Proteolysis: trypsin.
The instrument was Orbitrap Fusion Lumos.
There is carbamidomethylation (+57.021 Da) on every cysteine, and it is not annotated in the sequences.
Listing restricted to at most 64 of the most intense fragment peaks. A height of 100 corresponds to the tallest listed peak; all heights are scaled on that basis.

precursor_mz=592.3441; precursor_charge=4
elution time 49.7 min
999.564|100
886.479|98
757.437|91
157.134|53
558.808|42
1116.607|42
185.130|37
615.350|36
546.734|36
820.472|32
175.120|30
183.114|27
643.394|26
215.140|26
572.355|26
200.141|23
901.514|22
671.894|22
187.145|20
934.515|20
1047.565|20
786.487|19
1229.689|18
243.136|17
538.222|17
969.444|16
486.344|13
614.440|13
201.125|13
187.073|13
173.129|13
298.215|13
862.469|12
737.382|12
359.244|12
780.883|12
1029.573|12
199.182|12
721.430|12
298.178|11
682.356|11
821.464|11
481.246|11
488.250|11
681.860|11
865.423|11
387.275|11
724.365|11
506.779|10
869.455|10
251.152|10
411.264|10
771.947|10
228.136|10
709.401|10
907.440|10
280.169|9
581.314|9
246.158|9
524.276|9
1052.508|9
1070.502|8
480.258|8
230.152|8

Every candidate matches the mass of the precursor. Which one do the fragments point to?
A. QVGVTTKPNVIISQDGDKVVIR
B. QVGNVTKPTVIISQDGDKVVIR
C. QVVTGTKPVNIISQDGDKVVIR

Answer: B

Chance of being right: 0.99
Fragment annotation: y1+ (175.120) | a2+ (200.141) | b2+ (228.136) | int PTV-H2O (280.169) | int PTV (298.178) | y3+ (387.275) | int PTVI (411.264) | b5-H2O+ (480.258) | b5-NH3+ (481.246) | y4+ (486.344) | y9-NH3++ (506.779) | y10++ (558.808) | b6-H2O+ (581.314) | y5+ (614.440) | y11++ (615.350) | y12++ (671.894) | b7-H2O+ (709.401) | y13++ (721.430) | y14++ (771.947) | y7+ (786.487) | y15++ (820.472) | y8+ (901.514) | y9+ (1029.573) | y10+ (1116.607) | y11+ (1229.689)